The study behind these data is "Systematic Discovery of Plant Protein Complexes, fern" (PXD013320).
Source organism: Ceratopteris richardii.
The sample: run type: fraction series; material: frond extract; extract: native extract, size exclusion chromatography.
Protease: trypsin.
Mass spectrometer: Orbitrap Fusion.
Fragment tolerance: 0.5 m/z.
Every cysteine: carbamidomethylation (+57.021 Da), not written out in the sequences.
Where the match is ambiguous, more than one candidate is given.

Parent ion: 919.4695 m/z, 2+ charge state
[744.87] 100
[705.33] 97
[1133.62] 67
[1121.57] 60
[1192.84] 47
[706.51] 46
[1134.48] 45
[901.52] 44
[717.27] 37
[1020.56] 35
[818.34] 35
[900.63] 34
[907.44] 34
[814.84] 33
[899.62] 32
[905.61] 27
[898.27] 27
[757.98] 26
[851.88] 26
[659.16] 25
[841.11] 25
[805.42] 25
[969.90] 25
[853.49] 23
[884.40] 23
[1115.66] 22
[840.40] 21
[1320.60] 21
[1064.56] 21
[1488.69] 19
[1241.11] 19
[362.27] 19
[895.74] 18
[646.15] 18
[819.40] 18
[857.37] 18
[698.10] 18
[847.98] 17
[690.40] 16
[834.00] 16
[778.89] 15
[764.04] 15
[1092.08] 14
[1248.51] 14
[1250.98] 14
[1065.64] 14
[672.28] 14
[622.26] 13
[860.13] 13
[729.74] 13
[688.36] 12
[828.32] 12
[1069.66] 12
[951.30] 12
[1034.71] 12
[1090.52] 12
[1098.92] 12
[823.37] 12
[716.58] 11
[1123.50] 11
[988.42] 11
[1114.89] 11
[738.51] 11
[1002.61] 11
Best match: WAM(ox)LGAAGFVLPEAFNK, 45% / WAM(ox)LGAAGFVIPEAFNK, 45%
Mass alone cannot separate the I and L versions.
Neutral mass: 1836.924 Da
Peak assignments under the best match:
[744.87] 100 ?
[705.33] 97 y6
[1133.62] 67 b11
[1121.57] 60 y10
[1192.84] 47 y11
[706.51] 46 y6 13C
[1134.48] 45 b11 13C
[901.52] 44 ?
[717.27] 37 b7
[1020.56] 35 b10
[818.34] 35 y7
[900.63] 34 ?
[907.44] 34 ?
[814.84] 33 ?
[899.62] 32 ?
[905.61] 27 ?
[898.27] 27 ?
[757.98] 26 ?
[851.88] 26 ?
[659.16] 25 ?
[841.11] 25 ?
[805.42] 25 ?
[969.90] 25 ?
[853.49] 23 ?
[884.40] 23 ?
[1115.66] 22 b11-H2O
[840.40] 21 ?
[1320.60] 21 y13
[1064.56] 21 y9
[1488.69] 19 ?
[1241.11] 19 ?
[362.27] 19 ?
[895.74] 18 ?
[646.15] 18 b6
[819.40] 18 y7 13C
[857.37] 18 ?
[698.10] 18 ?
[847.98] 17 ?
[690.40] 16 ?
[834.00] 16 ?
[778.89] 15 ?
[764.04] 15 ?
[1092.08] 14 ?
[1248.51] 14 ?
[1250.98] 14 ?
[1065.64] 14 y9 13C
[672.28] 14 ?
[622.26] 13 ?
[860.13] 13 ?
[729.74] 13 ?
[688.36] 12 y6-NH3
[828.32] 12 ?
[1069.66] 12 ?
[951.30] 12 ?
[1034.71] 12 ?
[1090.52] 12 ?
[1098.92] 12 ?
[823.37] 12 ?
[716.58] 11 ?
[1123.50] 11 ?
[988.42] 11 ?
[1114.89] 11 ?
[738.51] 11 ?
[1002.61] 11 b10-H2O